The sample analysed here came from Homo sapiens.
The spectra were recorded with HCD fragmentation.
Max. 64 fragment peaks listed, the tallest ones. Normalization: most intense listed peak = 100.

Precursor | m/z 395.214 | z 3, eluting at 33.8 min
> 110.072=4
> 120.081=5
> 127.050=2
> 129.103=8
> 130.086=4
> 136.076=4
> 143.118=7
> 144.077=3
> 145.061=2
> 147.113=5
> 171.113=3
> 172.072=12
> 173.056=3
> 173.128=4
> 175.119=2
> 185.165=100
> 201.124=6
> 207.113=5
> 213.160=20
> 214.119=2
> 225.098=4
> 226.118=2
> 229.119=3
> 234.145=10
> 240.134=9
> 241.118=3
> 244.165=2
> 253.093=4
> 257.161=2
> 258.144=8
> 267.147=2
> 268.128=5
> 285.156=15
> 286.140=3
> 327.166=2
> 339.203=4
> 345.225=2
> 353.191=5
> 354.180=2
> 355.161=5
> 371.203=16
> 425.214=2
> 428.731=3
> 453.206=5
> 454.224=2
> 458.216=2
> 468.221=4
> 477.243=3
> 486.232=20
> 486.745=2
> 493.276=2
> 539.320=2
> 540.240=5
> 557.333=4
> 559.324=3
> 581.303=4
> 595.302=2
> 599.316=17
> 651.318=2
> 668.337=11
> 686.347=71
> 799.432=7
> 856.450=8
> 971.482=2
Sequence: LVN[Deamidated]GLSLDHSK
Assignment confidence: 99%
Explained intensity: 78%
Source protein: Amyloid beta precursor protein binding family B member 1 (APBB1, O00213)
Residues: 512-522
Taxon: Homo sapiens
Observed mass: 1182.620 Da
Labelled peaks:
y1: 147.113
y2: 234.145
y3: 371.203
y4: 486.232
y5: 599.316
y6: 686.347
y7: 799.432
y8: 856.450
y8 2+: 428.731
y9: 971.482
b2: 213.160
y1-H2O: 129.103
y1-NH3: 130.086
y3-H2O: 353.191
y3-NH3: 354.180
y4-H2O: 468.221
y5-H2O: 581.303
y6-H2O: 668.337
y9-H2O 2+: 477.243
a2: 185.165
int. GL-CO: 143.118
int. N[Deamidated]G-CO: 145.061
int. GL: 171.113
int. N[Deamidated]G: 173.056
int. LS-CO: 173.128
int. LS: 201.124
int. HS: 225.098
int. LD: 229.119
int. GLS-H2O: 240.134
int. DH: 253.093
int. GLS: 258.144
int. N[Deamidated]GL: 286.140
int. SLDH: 453.206
imm(H): 110.072